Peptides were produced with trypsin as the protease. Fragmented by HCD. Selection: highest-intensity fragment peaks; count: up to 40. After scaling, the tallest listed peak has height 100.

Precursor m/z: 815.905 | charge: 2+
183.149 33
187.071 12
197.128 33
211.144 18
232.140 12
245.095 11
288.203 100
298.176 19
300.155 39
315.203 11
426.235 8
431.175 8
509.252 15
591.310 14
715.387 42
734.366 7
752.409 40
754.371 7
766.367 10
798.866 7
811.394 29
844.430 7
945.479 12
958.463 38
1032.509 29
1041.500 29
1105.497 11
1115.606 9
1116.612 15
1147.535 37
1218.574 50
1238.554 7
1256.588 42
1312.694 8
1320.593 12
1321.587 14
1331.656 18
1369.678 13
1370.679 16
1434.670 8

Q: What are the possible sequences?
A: DAIIADSTEPSWLGR - 99%

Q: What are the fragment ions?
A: 232.140 y2, 715.387 y6, 844.430 y7, 945.479 y8, 1032.509 y9, 1147.535 y10, 1218.574 y11, 1331.656 y12, 187.071 b2, 300.155 b3
Likely also present: VPLSQM[Oxidation]FGYSTDLR, 2+, precursor 815.40. Ions: 197.128 b2, 288.203 y2, 591.310 y5, 754.371 y6, 811.394 y7, 958.463 y8, 1105.497 y9, 1320.593 y11